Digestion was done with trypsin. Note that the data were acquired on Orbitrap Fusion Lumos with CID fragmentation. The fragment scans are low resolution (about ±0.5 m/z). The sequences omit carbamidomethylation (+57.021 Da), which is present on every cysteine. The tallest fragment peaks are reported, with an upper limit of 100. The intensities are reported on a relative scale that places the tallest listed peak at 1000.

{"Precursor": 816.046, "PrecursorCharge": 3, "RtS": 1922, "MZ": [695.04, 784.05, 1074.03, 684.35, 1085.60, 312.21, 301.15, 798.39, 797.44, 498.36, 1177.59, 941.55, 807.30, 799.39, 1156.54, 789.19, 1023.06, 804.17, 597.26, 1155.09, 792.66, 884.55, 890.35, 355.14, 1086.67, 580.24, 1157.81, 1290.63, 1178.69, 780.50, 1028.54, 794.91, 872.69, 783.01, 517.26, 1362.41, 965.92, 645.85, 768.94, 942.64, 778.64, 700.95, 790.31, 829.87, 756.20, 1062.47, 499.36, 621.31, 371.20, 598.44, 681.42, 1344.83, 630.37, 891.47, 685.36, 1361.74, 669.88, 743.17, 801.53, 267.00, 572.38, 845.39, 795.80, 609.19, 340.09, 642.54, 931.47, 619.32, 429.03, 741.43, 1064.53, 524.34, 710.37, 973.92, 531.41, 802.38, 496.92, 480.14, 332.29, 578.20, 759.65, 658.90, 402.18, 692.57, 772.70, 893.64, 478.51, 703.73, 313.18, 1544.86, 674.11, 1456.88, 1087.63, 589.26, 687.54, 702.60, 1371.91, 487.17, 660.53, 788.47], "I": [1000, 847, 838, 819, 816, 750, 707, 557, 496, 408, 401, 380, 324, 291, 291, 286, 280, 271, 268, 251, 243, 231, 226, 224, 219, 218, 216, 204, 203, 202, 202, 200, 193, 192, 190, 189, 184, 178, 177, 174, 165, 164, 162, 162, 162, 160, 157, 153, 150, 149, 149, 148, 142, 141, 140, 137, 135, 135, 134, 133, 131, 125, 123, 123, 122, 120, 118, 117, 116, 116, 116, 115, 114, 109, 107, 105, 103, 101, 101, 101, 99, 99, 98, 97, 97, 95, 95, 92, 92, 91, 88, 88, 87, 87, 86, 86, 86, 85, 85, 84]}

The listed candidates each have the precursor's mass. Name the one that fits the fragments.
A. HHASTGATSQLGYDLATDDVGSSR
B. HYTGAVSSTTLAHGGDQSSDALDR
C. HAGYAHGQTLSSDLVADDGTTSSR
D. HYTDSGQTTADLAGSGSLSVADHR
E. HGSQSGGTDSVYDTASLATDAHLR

D fits best. Series b and y, matched ions: 3 for A, 8 for B, 4 for C, 30 for D and 5 for E.

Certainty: 99%
Ions assigned:
* 301.15 = b2
* 312.21 = y2
* 402.18 = b3
* 498.36 = y4
* 499.36 = y4 iso1
* 517.26 = b4
* 589.26 = b11^2+
* 597.26 = y5
* 645.85 = b12^2+
* 681.42 = b13^2+
* 684.35 = y6
* 685.36 = y6 iso1
* 789.19 = b7
* 790.31 = b7 iso1
* 797.44 = y7
* 884.55 = y8
* 890.35 = b8
* 891.47 = b8 iso1
* 893.64 = y18^2+
* 941.55 = y9
* 942.64 = y9 iso1
* 965.92 = y20^2+ or b20-H2O^2+
* 1023.06 = y21^2+
* 1028.54 = y10
* 1062.47 = b10
* 1085.60 = y11
* 1086.67 = y11 iso1
* 1155.09 = y23^2+
* 1156.54 = y12
* 1177.59 = b11
* 1178.69 = b11 iso1
* 1290.63 = b12
* 1361.74 = b13